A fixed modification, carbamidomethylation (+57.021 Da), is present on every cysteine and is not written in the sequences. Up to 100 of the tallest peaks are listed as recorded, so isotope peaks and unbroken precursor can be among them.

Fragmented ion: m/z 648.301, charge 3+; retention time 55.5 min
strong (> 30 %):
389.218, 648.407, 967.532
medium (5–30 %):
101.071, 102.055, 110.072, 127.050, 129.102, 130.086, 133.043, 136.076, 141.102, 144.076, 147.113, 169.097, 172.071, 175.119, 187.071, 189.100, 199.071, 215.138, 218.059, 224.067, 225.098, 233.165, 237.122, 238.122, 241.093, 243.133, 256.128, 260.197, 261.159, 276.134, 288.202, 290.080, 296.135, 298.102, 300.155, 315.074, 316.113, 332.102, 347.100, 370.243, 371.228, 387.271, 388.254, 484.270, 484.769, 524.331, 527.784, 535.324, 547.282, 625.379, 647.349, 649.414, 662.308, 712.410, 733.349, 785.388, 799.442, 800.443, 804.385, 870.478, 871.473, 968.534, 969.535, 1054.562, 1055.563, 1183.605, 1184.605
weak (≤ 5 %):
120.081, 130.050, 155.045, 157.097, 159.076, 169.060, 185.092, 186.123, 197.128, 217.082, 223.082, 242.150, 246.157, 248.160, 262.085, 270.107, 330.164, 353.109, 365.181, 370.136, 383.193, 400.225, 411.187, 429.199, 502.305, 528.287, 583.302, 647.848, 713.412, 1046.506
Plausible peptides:
1) NGCEGEIESPASSTHVLR (confidence 0.99)
PTMs: only the fixed ones
Theoretical neutral mass: 1941.8851 Da
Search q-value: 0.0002
Protein: Integrin beta-5 (Itgb5, O70309)
Species: Mus musculus
Residues the ladder does not order: N1-G2, E4-I7
Annotation: 102.06 = E immonium | 110.07 = H immonium | 133.04 = C(cam) immonium | 144.08 = a2 | 155.05 = b2-NH3 | 172.07 = b2 | 175.12 = y1 | 256.13 = int SPA | 288.20 = y2 | 298.10 = int EGE-H2O | 300.16 = int GEI | 315.07 = b3-NH3 | 316.11 = int EGE | 330.16 = int IES | 332.10 = b3 | 347.10 = int GCE | 370.24 = y3-NH3 | 387.27 = y3 | 400.23 = y7++ | 429.20 = int EGEI | 484.27 = y9++ | 484.77 = y9++ M+1 | 524.33 = y4 | 527.78 = y10++ | 528.29 = y10++ M+1 | 583.30 = y11-H2O++ | 625.38 = y5 | 712.41 = y6 | 713.41 = y6 M+1 | 799.44 = y7 | 800.44 = y7 M+1 | 870.48 = y8 | 967.53 = y9 | 968.53 = y9 M+1 | 969.54 = y9 M+2 | 1054.56 = y10 | 1055.56 = y10 M+1 | 1183.61 = y11 | 1184.61 = y11 M+1

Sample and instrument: Organisms in this study: Homo sapiens and Mus musculus. Conditions of this sample: strain: Pan02 (pancreatic cancer cell line); material: exosomes from cell culture supernatant; extract: sequential ultracentrifugation, tryptic digest. Digestion protease: trypsin. The technique used to fragment the peptides was HCD.